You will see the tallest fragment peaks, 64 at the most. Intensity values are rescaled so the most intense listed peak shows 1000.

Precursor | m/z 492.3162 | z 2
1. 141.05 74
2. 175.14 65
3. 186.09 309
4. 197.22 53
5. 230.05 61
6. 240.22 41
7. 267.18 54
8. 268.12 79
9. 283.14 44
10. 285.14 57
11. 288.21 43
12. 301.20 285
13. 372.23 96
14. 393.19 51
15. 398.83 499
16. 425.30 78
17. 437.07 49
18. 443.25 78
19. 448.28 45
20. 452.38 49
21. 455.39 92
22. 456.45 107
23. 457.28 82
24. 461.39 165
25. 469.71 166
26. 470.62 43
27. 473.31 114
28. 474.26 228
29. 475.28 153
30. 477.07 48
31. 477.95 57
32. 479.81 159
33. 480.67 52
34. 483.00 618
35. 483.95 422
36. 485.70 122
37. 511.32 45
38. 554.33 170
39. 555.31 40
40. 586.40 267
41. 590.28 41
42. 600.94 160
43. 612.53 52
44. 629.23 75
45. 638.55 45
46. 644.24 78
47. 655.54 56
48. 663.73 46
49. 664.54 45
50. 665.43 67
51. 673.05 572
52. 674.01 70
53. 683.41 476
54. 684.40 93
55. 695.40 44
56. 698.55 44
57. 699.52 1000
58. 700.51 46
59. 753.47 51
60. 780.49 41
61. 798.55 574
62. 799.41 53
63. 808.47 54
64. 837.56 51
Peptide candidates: {"(+57.02)-KVILTAPGK": 0.55, "K(+57.02)VILTAPGK": 0.35}
The fragments leave the site open.
Protein: Glyceraldehyde-3-phosphate dehydrogenase 2 (gapB, O34425); Residues: 116-124; Organism: Bacillus subtilis; Observed mass: 982.618 Da
Explained peaks, assuming the first: y3+ 301.20; y4+ 372.23; y5+ 473.31; y6+ 586.40; y7+ 699.52; y8+ 798.55; b1+ 186.09; b2+ 285.14; b4+ 511.32; b5+ 612.53; b6+ 683.41; b8+ 837.56; b2-H2O+ 267.18; b2-NH3+ 268.12; b6-H2O+ 665.43; precursor-H2O++ 483.00; b6+ isotope 684.40; y7+ isotope 700.51; y8+ isotope 799.41

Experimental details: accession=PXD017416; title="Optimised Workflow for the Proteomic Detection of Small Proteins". The sample is from Bacillus subtilis subsp. subtilis str. 168. The sample: strain: 168 trp+; material: cells; extract: trypsin digest; method: LTQ Orbitrap Elite, CID. The protein sample was treated with trypsin for digestion. The data were collected using CID fragmentation. Fragment m/z values are accurate only to about 0.5.